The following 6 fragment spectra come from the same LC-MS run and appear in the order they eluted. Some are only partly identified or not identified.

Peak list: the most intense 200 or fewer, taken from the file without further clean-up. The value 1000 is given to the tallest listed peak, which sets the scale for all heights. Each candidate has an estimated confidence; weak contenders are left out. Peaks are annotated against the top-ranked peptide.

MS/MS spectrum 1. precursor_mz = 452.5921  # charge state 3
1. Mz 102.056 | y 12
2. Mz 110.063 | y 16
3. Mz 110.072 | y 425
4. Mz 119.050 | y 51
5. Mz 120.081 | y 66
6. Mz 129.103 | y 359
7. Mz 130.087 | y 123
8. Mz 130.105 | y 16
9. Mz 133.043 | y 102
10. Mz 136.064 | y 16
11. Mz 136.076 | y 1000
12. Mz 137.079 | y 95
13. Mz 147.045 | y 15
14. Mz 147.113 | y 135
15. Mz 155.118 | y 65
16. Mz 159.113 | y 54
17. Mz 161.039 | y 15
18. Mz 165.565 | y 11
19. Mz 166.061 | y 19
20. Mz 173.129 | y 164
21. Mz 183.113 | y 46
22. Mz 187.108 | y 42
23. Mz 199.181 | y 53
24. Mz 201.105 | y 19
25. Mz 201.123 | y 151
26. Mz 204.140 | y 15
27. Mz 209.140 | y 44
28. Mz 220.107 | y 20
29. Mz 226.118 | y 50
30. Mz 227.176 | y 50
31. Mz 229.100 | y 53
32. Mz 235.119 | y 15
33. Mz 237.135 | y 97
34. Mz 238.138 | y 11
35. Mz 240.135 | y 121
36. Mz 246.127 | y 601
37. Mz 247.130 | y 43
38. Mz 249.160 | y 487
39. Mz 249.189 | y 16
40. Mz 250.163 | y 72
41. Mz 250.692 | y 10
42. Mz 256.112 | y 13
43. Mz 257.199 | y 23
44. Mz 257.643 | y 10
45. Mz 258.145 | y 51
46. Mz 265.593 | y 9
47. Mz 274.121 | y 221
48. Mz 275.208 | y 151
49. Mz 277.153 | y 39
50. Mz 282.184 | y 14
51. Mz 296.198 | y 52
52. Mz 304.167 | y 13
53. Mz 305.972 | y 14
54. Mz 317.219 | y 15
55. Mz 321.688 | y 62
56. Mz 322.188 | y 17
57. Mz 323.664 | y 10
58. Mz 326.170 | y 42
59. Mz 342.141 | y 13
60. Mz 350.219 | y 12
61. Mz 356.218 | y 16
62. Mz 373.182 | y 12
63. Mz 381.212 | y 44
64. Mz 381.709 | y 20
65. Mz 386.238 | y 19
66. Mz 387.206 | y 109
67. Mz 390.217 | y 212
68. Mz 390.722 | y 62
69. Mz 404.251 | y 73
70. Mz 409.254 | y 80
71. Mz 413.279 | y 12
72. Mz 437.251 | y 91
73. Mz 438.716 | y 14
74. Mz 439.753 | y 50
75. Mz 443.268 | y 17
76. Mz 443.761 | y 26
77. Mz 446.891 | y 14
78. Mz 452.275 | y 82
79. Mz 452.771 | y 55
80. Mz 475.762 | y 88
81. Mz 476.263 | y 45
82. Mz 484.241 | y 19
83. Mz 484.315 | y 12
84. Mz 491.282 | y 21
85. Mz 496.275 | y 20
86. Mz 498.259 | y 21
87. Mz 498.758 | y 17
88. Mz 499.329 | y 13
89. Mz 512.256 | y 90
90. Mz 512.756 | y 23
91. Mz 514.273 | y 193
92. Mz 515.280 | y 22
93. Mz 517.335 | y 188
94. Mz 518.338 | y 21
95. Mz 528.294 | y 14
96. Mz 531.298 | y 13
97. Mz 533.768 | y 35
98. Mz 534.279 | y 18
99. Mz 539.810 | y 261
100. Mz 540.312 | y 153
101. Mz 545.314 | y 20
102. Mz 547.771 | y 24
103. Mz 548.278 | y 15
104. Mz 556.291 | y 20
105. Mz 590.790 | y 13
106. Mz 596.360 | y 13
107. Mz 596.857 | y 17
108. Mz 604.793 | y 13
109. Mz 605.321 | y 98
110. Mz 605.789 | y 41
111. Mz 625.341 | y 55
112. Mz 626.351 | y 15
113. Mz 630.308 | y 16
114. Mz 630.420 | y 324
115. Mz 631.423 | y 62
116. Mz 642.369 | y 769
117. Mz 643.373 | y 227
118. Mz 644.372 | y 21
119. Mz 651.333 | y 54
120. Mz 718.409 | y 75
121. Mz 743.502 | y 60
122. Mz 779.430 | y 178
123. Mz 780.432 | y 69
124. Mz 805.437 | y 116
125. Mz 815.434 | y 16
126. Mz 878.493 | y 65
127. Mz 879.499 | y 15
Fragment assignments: 136.076 = imm(Y), 642.369 = y5, 249.160 = a2, 110.072 = imm(H), 129.103 = y1-H2O, 539.810 = y9 2+, 643.373 = y5 13C, 390.217 = y6 2+, 779.430 = y6, 173.129 = int(IS-CO), 540.312 = y9 2+ 13C, 201.123 = int(IS), 147.113 = y1, 130.087 = y1-NH3, 237.135 = int(VH), 137.079 = imm(Y) 13C, 437.251 = int(SLVH), 250.163 = a2 13C, 780.432 = y6 13C, 878.493 = y7, 390.722 = y6 2+ 13C, 321.688 = y5 2+, 625.341 = y5-NH3, 226.118 = int(PQ), 439.753 = y7 2+, 183.113 = int(IS-H2O), 209.140 = int(VH-CO), 277.153 = b2, 644.372 = y5 13C2, 381.709 = y6-NH3 2+, 545.314 = y4, 322.188 = y5 2+ 13C, 596.857 = y10 2+ 13C, 130.105 = y1-H2O 13C, 235.119 = int(HP), 879.499 = y7 13C, 528.294 = y4-NH3, 531.298 = y9-NH3 2+, 596.360 = y10 2+, 350.219 = int(LVH), 413.279 = int(ISLV), 238.138 = int(VH) 13C
Candidates:
* YISLVHPQNRK via the M+1 peak, 99%
Cleavages seen: 7 of 10
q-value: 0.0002

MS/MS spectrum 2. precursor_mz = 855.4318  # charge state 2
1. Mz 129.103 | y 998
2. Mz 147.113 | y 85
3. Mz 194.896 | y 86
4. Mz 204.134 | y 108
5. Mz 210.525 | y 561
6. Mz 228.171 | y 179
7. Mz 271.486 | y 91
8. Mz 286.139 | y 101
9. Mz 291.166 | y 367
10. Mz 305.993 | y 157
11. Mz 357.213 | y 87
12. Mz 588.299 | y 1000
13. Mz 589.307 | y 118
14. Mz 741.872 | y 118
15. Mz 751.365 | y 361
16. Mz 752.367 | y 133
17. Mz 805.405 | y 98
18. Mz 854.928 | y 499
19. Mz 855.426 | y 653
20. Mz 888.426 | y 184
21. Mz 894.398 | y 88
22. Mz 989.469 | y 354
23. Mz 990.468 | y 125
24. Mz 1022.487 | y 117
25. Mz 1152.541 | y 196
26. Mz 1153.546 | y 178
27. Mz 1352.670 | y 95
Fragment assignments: 588.299 = y6, 129.103 = y1-H2O, 855.426 = precursor 2+ 13C, 854.928 = precursor 2+, 291.166 = y3, 751.365 = y7, 989.469 = y9, 1152.541 = y10, 888.426 = y8, 228.171 = b2, 1153.546 = y10 13C, 752.367 = y7 13C, 990.468 = y9 13C, 589.307 = y6 13C, 204.134 = y2, 805.405 = y14 2+, 1352.670 = y12, 357.213 = b3, 147.113 = y1
Candidates:
* VKESLYTHYPAESGK via the M+1 peak, 99%
Cleavages seen: 11 of 14
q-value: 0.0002

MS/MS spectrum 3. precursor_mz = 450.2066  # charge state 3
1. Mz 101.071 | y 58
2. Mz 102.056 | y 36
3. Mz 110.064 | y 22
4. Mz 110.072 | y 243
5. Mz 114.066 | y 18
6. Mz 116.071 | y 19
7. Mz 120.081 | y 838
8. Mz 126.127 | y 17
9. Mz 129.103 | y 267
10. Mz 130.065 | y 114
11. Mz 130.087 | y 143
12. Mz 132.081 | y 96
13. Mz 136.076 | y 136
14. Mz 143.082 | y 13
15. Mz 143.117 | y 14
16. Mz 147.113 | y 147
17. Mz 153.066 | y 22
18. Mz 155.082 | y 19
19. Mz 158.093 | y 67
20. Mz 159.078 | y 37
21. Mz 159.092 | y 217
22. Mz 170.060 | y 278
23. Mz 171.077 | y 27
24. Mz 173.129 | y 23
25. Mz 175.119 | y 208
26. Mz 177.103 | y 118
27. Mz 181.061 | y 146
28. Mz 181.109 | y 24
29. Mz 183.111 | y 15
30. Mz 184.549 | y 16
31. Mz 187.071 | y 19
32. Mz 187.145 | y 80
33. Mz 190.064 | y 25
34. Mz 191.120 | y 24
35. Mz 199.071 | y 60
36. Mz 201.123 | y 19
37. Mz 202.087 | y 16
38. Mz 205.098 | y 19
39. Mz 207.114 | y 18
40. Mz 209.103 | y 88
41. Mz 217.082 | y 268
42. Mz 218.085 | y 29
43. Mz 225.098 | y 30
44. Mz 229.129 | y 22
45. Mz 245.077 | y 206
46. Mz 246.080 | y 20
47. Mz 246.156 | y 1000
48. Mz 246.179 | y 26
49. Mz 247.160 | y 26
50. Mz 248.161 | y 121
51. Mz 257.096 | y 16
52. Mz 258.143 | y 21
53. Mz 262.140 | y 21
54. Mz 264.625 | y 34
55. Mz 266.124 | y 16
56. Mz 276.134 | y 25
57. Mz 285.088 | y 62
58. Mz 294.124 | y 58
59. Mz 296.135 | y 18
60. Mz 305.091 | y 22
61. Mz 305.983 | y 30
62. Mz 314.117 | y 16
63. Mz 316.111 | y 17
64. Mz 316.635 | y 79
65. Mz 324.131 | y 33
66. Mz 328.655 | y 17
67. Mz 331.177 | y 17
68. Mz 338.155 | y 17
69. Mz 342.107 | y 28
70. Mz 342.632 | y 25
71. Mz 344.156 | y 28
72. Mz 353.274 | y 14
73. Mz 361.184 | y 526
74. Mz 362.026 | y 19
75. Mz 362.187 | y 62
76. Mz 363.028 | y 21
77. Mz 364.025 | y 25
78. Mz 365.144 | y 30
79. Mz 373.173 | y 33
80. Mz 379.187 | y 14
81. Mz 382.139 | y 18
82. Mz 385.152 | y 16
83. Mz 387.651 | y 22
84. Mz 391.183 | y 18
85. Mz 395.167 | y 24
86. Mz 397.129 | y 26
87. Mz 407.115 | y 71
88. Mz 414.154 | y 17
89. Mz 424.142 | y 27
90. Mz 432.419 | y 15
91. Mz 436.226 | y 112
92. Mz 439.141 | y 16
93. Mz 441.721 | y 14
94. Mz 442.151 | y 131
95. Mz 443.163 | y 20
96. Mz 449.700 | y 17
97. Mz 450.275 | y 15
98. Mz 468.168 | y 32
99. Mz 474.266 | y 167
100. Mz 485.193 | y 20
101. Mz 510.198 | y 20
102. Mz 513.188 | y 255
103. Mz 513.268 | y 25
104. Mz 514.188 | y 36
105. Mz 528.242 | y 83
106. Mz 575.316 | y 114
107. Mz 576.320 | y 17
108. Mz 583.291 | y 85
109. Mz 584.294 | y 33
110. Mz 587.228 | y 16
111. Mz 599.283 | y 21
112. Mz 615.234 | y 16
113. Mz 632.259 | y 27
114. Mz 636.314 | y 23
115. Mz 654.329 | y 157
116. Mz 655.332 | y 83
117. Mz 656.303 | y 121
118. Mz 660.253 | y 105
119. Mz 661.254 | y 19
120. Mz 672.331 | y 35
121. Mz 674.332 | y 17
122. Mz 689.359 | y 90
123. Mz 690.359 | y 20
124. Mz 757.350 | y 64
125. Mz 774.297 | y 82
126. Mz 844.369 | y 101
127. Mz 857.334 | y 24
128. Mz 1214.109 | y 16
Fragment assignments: 246.156 = y2, 120.081 = imm(F), 361.184 = y3, 513.188 = b4, 110.072 = imm(H), 175.119 = y1, 474.266 = y4, 442.151 = b3, 575.316 = y5, 660.253 = b5, 689.359 = y6, 209.103 = int(HA), 774.297 = b6, 158.093 = y1-NH3, 362.187 = y3 13C, 159.078 = int(DA-CO), 514.188 = b4 13C, 672.331 = y6-NH3, 225.098 = int(SH), 344.156 = y3-NH3, 424.142 = b3-H2O, 632.259 = a5, 247.160 = y2 13C, 190.064 = a1, 181.109 = int(HA-CO), 857.334 = b7-H2O, 305.091 = b2, 229.129 = y2-NH3, 387.651 = b6 2+, 485.193 = a4, 690.359 = y6 13C, 661.254 = b5 13C, 187.071 = int(DA), 296.135 = int(SHA), 414.154 = a3, 576.320 = y5 13C, 257.096 = b4 2+
Candidates:
* (+57.02)-C(+57.02)SHAFNTLDAR, 65%
* C(+57.02)SH(+57.02)AFNTLDAR, 10%
* another sequence or form, 25%

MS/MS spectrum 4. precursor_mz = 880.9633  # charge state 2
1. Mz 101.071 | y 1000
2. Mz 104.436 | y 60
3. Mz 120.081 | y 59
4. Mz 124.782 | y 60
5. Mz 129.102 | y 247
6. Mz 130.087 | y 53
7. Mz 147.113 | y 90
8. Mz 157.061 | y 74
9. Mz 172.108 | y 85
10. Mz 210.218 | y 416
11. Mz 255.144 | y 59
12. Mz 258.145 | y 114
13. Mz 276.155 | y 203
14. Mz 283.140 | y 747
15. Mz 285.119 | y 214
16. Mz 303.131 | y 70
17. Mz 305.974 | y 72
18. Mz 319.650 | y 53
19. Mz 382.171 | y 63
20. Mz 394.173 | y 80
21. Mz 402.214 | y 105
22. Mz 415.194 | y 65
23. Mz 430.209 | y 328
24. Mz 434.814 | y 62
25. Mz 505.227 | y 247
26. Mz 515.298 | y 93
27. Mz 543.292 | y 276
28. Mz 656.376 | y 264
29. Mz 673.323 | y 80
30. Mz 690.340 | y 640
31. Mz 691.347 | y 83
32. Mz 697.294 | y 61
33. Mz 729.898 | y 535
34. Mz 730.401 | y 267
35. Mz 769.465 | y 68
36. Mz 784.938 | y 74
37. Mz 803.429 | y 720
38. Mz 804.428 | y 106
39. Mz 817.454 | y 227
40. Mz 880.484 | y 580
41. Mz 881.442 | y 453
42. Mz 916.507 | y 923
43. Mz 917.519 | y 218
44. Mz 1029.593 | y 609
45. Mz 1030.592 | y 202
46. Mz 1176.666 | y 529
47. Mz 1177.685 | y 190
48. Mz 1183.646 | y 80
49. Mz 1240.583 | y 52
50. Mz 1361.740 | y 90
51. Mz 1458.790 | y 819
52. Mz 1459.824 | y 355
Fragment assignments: 101.071 = imm(Q), 916.507 = y7, 1458.790 = y12, 283.140 = int(QPG), 803.429 = y6, 690.340 = y5, 1029.593 = y8, 729.898 = y12 2+, 1176.666 = y9, 430.209 = int(PGQF), 543.292 = int(PGQFI), 730.401 = y12 2+ 13C, 656.376 = int(PGQFII), 129.102 = y1-H2O, 505.227 = y4, 285.119 = b3-H2O, 276.155 = y2, 1030.592 = y8 13C, 258.145 = y2-H2O, 804.428 = y6 13C, 515.298 = y8 2+, 147.113 = y1, 1361.740 = y11, 691.347 = y5 13C, 157.061 = b2-H2O, 303.131 = b3, 415.194 = int(K(+57.02)ND), 382.171 = b4-H2O, 120.081 = imm(F), 130.087 = y1-NH3
Candidates:
* SSQPGQFIIIK(+57.02)NDEK, 75%
* another sequence or form, 25%

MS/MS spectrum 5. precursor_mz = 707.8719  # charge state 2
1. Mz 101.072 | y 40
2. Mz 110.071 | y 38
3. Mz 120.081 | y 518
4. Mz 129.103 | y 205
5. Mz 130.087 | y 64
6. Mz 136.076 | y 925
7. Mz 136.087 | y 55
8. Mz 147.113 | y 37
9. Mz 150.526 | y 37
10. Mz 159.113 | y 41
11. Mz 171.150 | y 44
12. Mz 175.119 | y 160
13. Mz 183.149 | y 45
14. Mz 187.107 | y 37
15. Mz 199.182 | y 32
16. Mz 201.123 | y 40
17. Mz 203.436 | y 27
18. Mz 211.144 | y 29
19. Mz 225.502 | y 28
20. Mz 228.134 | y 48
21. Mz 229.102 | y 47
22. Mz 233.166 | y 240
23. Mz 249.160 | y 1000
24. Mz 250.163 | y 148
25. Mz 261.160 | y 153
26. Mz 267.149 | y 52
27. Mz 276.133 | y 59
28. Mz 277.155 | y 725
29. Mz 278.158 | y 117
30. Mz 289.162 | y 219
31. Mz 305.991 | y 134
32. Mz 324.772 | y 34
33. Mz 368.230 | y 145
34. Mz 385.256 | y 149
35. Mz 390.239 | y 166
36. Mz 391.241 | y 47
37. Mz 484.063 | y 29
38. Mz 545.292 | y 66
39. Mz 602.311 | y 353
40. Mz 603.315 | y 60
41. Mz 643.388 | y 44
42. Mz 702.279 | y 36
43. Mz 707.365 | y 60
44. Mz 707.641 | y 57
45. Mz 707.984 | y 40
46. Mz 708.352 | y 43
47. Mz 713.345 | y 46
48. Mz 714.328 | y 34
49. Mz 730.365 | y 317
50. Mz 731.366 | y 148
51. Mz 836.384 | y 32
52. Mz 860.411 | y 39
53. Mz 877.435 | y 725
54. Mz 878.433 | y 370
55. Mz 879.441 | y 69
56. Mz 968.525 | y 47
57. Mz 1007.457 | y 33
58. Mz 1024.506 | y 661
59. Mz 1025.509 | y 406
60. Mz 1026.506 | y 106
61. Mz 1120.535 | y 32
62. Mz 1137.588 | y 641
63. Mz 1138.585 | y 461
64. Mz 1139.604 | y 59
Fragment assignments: 249.160 = a2, 136.076 = imm(Y), 277.155 = b2, 877.435 = y7, 1024.506 = y8, 1137.588 = y9, 120.081 = imm(F), 1138.585 = y9 13C, 1025.509 = y8 13C, 878.433 = y7 13C, 602.311 = y5, 730.365 = y6, 233.166 = int(LF-CO), 390.239 = b3, 175.119 = y1, 261.160 = int(LF), 385.256 = y3, 250.163 = a2 13C, 731.366 = y6 13C, 368.230 = y3-NH3, 278.158 = b2 13C, 1026.506 = y8 13C2, 879.441 = y7 13C2, 545.292 = y4, 603.315 = y5 13C, 276.133 = int(FQ), 391.241 = b3 13C, 713.345 = y6-NH3, 183.149 = int(PL-CO), 101.072 = imm(Q), 860.411 = y7-NH3, 211.144 = int(PL)
Candidates:
* YILFFQGC(+57.02)PLR via the M+1 peak, 99%
Cleavages seen: 8 of 10
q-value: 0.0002

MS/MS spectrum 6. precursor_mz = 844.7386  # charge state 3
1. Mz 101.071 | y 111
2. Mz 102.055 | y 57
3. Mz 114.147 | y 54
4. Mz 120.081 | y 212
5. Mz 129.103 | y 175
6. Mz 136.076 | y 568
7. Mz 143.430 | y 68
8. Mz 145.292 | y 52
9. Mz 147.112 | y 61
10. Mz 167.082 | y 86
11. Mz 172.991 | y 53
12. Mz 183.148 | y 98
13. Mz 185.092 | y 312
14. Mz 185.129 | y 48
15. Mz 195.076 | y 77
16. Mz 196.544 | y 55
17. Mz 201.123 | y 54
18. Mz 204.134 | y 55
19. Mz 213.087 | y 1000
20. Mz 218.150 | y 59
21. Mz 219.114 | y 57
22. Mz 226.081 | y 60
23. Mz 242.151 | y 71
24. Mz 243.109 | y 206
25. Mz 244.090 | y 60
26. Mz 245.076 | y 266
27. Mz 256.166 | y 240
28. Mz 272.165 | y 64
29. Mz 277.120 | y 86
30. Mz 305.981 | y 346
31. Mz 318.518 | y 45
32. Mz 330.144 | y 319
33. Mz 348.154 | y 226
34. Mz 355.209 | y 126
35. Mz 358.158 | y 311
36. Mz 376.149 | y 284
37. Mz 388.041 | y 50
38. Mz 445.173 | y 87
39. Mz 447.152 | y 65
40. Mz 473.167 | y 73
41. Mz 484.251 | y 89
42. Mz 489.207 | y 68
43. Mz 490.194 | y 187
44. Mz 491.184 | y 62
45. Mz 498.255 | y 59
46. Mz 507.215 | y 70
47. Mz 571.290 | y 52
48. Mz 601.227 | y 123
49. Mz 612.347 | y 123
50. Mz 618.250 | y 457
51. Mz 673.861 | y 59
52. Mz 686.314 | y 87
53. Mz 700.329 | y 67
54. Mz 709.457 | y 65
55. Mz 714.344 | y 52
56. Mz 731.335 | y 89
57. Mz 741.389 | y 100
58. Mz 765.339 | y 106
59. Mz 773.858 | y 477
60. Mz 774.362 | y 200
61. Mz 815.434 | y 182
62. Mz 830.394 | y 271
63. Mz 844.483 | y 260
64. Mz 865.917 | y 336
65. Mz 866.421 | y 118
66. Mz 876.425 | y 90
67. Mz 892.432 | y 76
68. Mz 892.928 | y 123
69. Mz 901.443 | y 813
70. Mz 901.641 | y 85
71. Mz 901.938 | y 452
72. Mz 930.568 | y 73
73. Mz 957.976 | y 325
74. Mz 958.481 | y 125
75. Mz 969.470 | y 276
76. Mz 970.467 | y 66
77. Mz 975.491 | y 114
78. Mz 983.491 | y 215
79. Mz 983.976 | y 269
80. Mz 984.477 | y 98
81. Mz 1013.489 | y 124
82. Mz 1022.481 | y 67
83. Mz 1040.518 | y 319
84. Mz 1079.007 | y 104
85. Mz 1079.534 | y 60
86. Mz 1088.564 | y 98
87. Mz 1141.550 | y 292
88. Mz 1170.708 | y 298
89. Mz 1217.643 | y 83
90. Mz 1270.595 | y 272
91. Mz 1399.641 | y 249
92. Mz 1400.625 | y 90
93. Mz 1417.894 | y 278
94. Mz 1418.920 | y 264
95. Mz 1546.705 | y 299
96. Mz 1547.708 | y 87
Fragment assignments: 213.087 = b2, 901.443 = y16 2+, 136.076 = imm(Y), 773.858 = y13 2+, 618.250 = b5, 901.938 = y16 2+ 13C, 865.917 = y15 2+, 957.976 = y17 2+, 1040.518 = y9, 185.092 = a2, 1546.705 = y13, 1141.550 = y10, 376.149 = b3, 969.470 = y8, 1270.595 = y11, 830.394 = y14 2+, 1399.641 = y12, 256.166 = int(IAA), 348.154 = a3, 120.081 = imm(F), 243.109 = int(NQ), 774.362 = y13 2+ 13C, 490.194 = b4, 129.103 = y1-H2O, 355.209 = y3, 958.481 = y17 2+ 13C, 1013.489 = y18-NH3 2+, 601.227 = b5-NH3, 892.928 = y16-NH3 2+, 612.347 = y5, 866.421 = y15 2+ 13C, 101.071 = imm(Q), 765.339 = y13-NH3 2+, 741.389 = y6, 484.251 = y4, 731.335 = b6, 1547.708 = y13 13C, 277.120 = int(FE), 195.076 = b2-H2O, 892.432 = y16-H2O 2+, 473.167 = b4-NH3, 242.151 = int(QI), 1022.481 = y9-H2O, 700.329 = y12 2+, 970.467 = y8 13C, 147.112 = y1, 244.090 = int(NE), 226.081 = int(NE-H2O), 218.150 = y2, 102.055 = imm(E), 201.123 = y2-NH3, 571.290 = y10 2+, 185.129 = int(IA)
Candidates:
* (+26.02)-EGYNQIAAIFEETANNEKEHAK, 90%
Cleavages seen: 19 of 21
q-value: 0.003

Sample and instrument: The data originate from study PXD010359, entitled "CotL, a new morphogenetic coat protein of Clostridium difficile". Sampled organism(s): Clostridioides difficile 630. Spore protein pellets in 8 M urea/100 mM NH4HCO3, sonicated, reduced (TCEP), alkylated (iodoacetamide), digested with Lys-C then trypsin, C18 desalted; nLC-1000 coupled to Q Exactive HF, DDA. Experimental condition: strain: 630; material: spores; extract: total spore proteins, urea 8 M. The protease used was trypsin. Fragmentation was carried out by HCD, with Q Exactive HF as the instrument.